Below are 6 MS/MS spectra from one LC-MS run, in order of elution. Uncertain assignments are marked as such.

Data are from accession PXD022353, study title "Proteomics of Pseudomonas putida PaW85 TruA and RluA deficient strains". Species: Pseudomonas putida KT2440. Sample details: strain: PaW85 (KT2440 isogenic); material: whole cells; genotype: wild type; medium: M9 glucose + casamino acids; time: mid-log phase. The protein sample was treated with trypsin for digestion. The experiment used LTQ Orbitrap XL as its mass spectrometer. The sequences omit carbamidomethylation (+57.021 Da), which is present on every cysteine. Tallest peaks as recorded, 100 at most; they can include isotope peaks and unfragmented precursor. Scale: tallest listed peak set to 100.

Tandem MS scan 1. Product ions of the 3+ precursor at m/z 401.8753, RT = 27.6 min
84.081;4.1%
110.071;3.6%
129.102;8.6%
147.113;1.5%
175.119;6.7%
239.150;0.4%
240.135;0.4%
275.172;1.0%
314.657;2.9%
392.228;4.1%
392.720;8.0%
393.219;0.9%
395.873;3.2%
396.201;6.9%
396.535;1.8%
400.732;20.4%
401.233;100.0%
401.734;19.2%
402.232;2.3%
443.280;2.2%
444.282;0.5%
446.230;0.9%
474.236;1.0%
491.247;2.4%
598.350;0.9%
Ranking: unassigned

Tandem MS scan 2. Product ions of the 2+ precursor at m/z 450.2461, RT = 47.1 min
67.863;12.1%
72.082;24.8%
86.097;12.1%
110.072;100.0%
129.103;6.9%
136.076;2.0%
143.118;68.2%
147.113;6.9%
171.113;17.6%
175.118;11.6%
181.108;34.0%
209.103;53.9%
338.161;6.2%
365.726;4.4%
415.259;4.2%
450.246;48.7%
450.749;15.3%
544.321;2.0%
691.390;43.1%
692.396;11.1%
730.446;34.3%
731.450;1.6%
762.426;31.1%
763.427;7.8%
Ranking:
- HAFQAGIR - strong, 90%
PTMs: none
Bonds covered: 4 of 7
From protein: Corrinoid adenosyltransferase (cobO, Q88MA2)
Fragment matches:
m/z 175.118: y1
m/z 544.321: y5
m/z 691.390: y6
m/z 762.426: y7
m/z 209.103: b2
m/z 338.161: b3-H2O
m/z 181.108: a2
m/z 450.246: p++
m/z 143.118: internal GI-CO
m/z 171.113: internal GI
m/z 86.097: imm. L/I
m/z 110.072: imm. H
m/z 450.749: p++ iso1
m/z 692.396: y6 iso1
m/z 763.427: y7 iso1

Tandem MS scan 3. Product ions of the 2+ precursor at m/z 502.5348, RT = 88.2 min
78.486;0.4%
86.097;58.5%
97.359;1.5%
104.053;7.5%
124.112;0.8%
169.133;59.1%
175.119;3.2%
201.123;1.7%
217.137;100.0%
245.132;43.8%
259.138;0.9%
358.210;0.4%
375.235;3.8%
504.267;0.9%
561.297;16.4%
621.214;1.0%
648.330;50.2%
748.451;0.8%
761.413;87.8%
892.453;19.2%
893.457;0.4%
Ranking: not identified
Several fragments fit a peptide of similar m/z: IMLSGEVTR (2+, m/z 503.27): y1 175.119, b2 245.132, y3 375.235, y5 561.297, y6 648.330, y7 761.413, y8 892.453

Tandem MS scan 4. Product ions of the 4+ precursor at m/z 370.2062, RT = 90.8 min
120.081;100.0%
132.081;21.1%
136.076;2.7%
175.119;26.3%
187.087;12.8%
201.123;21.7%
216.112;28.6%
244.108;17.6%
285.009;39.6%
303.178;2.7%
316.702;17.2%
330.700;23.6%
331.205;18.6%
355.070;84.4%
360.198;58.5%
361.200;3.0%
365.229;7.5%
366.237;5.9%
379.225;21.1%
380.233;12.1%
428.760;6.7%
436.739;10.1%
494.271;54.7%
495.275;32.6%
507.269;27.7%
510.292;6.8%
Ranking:
- DPHGIRPVVFGQR - strong, 90%
PTMs: none
Bonds covered: 5 of 12
From protein: Amidophosphoribosyltransferase (purF, Q88LD5)
Fragment matches:
m/z 175.119: y1
m/z 303.178: y2
m/z 360.198: y3
m/z 507.269: y4
m/z 436.739: b8++
m/z 120.081: imm. F
m/z 361.200: y3 iso1

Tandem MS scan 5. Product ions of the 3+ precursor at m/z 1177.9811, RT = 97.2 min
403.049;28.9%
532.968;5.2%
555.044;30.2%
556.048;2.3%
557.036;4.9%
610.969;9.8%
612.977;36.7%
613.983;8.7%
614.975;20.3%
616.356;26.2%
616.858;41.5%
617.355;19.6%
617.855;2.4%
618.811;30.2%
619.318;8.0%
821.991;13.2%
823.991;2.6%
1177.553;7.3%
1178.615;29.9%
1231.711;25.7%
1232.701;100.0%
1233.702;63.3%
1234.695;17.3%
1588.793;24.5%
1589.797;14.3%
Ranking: none found

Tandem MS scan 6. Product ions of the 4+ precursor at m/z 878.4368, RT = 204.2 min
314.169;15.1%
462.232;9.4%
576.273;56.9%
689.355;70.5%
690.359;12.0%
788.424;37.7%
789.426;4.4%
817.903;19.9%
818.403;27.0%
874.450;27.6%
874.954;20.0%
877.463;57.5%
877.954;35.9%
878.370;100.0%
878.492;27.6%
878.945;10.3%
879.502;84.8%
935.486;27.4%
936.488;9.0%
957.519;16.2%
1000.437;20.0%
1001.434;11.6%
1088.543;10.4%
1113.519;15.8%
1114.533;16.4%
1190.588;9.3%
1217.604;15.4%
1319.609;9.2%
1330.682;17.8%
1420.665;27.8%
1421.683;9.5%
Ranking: not identified